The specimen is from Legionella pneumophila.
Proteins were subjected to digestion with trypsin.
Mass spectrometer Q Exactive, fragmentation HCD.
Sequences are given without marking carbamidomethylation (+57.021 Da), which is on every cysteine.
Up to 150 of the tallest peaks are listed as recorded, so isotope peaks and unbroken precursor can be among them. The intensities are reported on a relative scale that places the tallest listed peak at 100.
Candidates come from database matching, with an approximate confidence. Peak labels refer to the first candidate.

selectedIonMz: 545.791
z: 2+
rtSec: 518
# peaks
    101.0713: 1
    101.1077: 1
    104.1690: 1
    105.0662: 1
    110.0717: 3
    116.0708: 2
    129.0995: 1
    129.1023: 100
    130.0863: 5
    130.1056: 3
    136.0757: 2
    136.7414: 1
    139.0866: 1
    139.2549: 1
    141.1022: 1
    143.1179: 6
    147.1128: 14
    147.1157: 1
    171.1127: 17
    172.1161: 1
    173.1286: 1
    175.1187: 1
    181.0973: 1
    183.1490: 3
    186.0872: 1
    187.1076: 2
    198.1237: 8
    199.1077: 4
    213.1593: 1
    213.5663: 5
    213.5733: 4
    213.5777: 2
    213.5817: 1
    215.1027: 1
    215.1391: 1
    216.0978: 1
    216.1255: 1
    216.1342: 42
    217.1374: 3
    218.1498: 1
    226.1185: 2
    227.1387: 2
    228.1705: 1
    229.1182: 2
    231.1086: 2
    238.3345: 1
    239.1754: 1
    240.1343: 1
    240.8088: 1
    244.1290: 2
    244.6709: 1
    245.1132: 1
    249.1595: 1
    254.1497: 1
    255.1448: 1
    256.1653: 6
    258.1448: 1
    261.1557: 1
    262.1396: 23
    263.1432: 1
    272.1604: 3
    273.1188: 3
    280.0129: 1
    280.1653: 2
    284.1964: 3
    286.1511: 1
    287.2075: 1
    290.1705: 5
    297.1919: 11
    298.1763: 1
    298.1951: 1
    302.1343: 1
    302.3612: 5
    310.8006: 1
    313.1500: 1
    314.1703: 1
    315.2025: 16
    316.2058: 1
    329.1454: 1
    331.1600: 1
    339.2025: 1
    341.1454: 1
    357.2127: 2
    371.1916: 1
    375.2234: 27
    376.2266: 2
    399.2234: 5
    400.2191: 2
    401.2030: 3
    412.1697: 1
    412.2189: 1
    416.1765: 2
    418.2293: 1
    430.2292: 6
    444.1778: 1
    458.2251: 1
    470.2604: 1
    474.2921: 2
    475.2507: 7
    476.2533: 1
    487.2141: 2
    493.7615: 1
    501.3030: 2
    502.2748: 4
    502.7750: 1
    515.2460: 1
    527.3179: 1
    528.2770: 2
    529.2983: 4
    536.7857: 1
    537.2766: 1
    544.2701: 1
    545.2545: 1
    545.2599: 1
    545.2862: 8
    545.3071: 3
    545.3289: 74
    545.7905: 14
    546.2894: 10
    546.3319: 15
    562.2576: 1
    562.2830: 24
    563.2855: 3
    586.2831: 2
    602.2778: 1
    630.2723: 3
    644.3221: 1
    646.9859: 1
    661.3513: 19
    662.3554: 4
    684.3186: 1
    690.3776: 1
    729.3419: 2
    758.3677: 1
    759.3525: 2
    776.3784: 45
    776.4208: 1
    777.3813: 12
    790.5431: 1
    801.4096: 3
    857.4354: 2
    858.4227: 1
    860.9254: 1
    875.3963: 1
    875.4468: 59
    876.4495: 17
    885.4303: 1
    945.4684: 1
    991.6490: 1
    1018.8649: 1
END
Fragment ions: 147.1128: y1 | 290.1705: y2 | 418.2293: y3 | 475.2507: y4 | 562.2830: y5 | 661.3513: y6 | 776.3784: y7 | 875.4468: y8 | 502.2748: y9^2 | 216.1342: b2 | 315.2025: b3 | 430.2292: b4 | 529.2983: b5 | 801.4096: b8 | 129.1023: y1-H2O | 130.0863: y1-NH3 | 272.1604: y2-H2O | 400.2191: y3-H2O | 458.2251: y4-NH3 | 644.3221: y6-NH3 | 758.3677: y7-H2O | 759.3525: y7-NH3 | 857.4354: y8-H2O | 858.4227: y8-NH3 | 493.7615: y9-NH3^2 | 198.1237: b2-H2O | 199.1077: b2-NH3 | 297.1919: b3-H2O | 298.1763: b3-NH3 | 412.2189: b4-H2O | 287.2075: a3 | 501.3030: a5 | 536.7857: precursor-H2O^2 | 537.2766: precursor-NH3^2 | 545.7905: precursor^2 | 186.0872: int(GQ) | 187.1076: int(VS) | 215.1027: int(VD) | 226.1185: int(VSG-H2O) | 228.1705: int(KV) | 244.1290: int(VSG) | 273.1188: int(SGQ) | 302.1343: int(DVS) | 314.1703: int(VDV) | 329.1454: int(GQE(+14.02)) | 401.2030: int(VDVS) | 416.1765: int(SGQE(+14.02)) | 101.0713: imm. Q | 101.1077: imm. K | 130.1056: y1-H2O isotope | 217.1374: b2 isotope | 298.1951: b3-H2O isotope | 316.2058: b3 isotope | 476.2533: y4 isotope | 502.7750: y9^2 isotope | 546.2894: precursor^2 isotope | 563.2855: y5 isotope | 662.3554: y6 isotope | 777.3813: y7 isotope | 876.4495: y8 isotope
Likeliest peptide: SKVDVSGQE(+14.02)K - strong
Modified residues: methylation on E9
Molecular formula: C45H79N13O18
Cleavages seen: 9 of 9
Order taken from the database: none